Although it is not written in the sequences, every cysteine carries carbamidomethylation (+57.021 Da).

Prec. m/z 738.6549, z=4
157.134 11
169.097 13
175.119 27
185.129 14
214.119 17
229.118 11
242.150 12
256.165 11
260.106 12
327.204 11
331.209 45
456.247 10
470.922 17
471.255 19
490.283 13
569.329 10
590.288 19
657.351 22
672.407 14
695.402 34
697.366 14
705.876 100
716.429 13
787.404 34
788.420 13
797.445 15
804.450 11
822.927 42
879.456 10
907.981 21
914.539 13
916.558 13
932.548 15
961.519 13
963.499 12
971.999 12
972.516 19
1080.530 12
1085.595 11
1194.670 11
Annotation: y1+ at 175.119 | y3+ at 331.209 | y13++ at 657.351 | y14++ at 705.876 | y14+++ at 470.922 | y15++ at 787.404 | y16++ at 822.927 | y17++ at 879.456 | y18++ at 907.981 | y19++ at 971.999 | b3+ at 214.119 | b4+ at 327.204 | b5+ at 456.247 | b6+ at 569.329 | b8+ at 797.445 | b12+ at 1194.670 | y14-NH3++ at 697.366 | y19-NH3++ at 963.499 | int(AL-CO) at 157.134 | int(AL) at 185.129 | int(LD) at 229.118 | int(GLA) at 242.150 | int(AAL) at 256.165 | y14+++ isotope at 471.255
Candidate: AAALELLDLVQGLAYPGTGAQVTRPDGVR (very strong)
Modified residues: none | Theoretical neutral mass: 2950.5876 Da | Bonds covered: 14 of 28 | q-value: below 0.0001

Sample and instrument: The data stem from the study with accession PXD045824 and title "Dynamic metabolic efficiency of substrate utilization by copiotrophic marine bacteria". Organisms in this study: Alteromonas macleodii and Ruegeria pomeroyi DSS-3. Conditions of this sample: strain: DSS-3; material: cells; medium: glucose + acetate. The protease used was trypsin. Instrument = Orbitrap Fusion.